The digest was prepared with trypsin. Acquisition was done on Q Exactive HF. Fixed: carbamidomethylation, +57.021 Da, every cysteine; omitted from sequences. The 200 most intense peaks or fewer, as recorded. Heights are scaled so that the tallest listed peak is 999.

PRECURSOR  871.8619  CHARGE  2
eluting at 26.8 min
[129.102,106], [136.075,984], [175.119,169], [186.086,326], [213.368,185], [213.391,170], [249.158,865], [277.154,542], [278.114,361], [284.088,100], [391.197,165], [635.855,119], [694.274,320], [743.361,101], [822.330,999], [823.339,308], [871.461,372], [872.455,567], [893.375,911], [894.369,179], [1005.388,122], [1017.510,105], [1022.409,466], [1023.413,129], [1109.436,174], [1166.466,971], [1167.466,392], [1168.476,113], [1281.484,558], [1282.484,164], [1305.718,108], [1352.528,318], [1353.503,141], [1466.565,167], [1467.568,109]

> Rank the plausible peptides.
IYNADGSEAGACGNGMR
Match confidence: 0.99

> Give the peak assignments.
y1 (175.119) | y6 (694.274) | y8 (822.330) | y9 (893.375) | y10 (1022.409) | y11 (1109.436) | y12 (1166.466) | y13 (1281.484) | y14 (1352.528) | y15 (1466.565) | b2 (277.154) | b3 (391.197) | y10-17 (1005.388) | a2 (249.158) | internal NA (186.086) | internal YN (278.114) | immonium Y (136.075) | y8+i (823.339) | y10+i (1023.413) | y12+i (1167.466) | y12+2i (1168.476) | y13+i (1282.484) | y15+i (1467.568)

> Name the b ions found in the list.
b2 and b3.

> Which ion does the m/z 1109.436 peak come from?
Ion y11 is the peak at m/z 1109.436: the last 11 residues (SEAGACGNGMR), charge 1+.

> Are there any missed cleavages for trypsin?
None present.

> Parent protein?
Diaminopimelate epimerase (dapF, A0A1I7NSY2, Hyphomicrobium facile), residues 67 to 83.